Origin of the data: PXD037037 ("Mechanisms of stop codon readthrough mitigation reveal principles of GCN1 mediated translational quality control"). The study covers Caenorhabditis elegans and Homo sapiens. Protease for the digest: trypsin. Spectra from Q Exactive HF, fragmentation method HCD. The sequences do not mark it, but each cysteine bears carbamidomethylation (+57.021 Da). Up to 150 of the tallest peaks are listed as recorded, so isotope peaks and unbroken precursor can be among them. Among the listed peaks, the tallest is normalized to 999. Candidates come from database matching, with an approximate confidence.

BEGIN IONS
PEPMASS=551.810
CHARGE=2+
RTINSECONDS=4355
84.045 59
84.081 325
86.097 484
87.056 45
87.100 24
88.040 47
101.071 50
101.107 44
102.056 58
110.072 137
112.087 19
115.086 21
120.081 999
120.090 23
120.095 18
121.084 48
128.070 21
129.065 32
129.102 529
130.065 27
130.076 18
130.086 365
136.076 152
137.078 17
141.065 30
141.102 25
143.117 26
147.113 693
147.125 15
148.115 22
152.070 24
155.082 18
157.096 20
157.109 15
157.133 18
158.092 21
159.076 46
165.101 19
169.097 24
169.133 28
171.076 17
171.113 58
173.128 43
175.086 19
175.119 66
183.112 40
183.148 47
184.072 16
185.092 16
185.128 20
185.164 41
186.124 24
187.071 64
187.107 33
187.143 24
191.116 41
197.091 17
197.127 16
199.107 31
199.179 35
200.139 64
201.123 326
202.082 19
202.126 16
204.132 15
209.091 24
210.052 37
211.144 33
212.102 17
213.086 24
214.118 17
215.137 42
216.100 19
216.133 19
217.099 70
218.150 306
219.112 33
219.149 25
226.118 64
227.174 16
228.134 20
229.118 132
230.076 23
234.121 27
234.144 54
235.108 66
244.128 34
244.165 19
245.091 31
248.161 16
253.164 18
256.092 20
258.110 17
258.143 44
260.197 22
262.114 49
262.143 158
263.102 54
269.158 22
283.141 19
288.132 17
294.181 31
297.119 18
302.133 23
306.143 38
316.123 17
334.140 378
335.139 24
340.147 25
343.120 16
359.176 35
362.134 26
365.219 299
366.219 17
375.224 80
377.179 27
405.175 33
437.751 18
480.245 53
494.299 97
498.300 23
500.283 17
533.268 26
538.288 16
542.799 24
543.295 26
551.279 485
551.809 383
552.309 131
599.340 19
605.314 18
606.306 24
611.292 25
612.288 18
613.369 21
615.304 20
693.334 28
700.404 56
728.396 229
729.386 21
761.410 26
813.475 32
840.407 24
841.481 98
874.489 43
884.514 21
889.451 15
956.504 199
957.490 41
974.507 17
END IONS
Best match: DLLRTELDK (prob. 99%)
PTMs: none
Formula: C47H83N13O17
Theoretical neutral mass: 1101.6030 Da
Explained intensity: 45%
Bonds covered: 8 of 8
Taxon: Caenorhabditis elegans
Measured neutral mass: 1101.605 Da
Order not shown by the fragments: none
Peak annotations:
imm. E-18 84.045
imm. K-17 84.081
imm. L/I 86.097
imm. L/I 13C 87.100
a1 88.040
imm. K 101.107
imm. E 102.056
imm. R-17 112.087
y1-18 129.102
y1-17 130.086
y1 147.113
y1 13C 148.115
a2 201.123
a2 13C 202.126
b2 229.118
y2-18 244.128
y2 262.143
y3 375.224
y7^2 437.751
y8^2 494.299
b4 498.300
int(LRTE) 500.283
p-18^2 542.799
p-17^2 543.295
p^2 551.809
p^2 13C 552.309
b5 599.340
y5 605.314
a6 700.404
b6 728.396
y6 761.410
b7 841.481
y7 874.489
b8 956.504